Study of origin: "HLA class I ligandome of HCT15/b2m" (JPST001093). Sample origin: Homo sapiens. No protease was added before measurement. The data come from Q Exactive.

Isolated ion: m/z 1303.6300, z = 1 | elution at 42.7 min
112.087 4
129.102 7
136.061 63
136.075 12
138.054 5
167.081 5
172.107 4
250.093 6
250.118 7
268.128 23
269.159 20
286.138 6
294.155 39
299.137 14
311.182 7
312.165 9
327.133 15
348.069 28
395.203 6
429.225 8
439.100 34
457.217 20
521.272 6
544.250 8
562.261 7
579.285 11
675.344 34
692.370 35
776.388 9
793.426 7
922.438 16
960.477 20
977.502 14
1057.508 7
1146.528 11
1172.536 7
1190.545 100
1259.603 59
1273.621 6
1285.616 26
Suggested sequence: YYPSTPGRYSI (prob. 99%)
Molecular formula: C61H86N14O18; Mass error: -1.3 ppm; Explained intensity: 33%; Backbone bonds with an ion: 4 of 10; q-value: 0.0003; Protein: Filamin-B (FLNB, O75369); Location: 515-525; Protein's organism: Homo sapiens; Observed mass: 1302.623 Da
Annotated peaks:
112.087 4 immonium R-NH3
129.102 7 ?
136.061 63 ?
136.075 12 immonium Y
138.054 5 ?
167.081 5 ?
172.107 4 ?
250.093 6 ?
250.118 7 ?
268.128 23 int(PST-H2O)
269.159 20 ?
286.138 6 int(PST)
294.155 39 ?
299.137 14 a2
311.182 7 int(PGR)
312.165 9 ?
327.133 15 b2
348.069 28 ?
395.203 6 ?
429.225 8 ?
439.100 34 ?
457.217 20 ?
521.272 6 ?
544.250 8 ?
562.261 7 ?
579.285 11 ?
675.344 34 y6-NH3
692.370 35 y6
776.388 9 y7-NH3
793.426 7 ?
922.438 16 b8
960.477 20 y9-NH3
977.502 14 y9
1057.508 7 ?
1146.528 11 ?
1172.536 7 b10
1190.545 100 ?
1259.603 59 ?
1273.621 6 ?
1285.616 26 precursor-H2O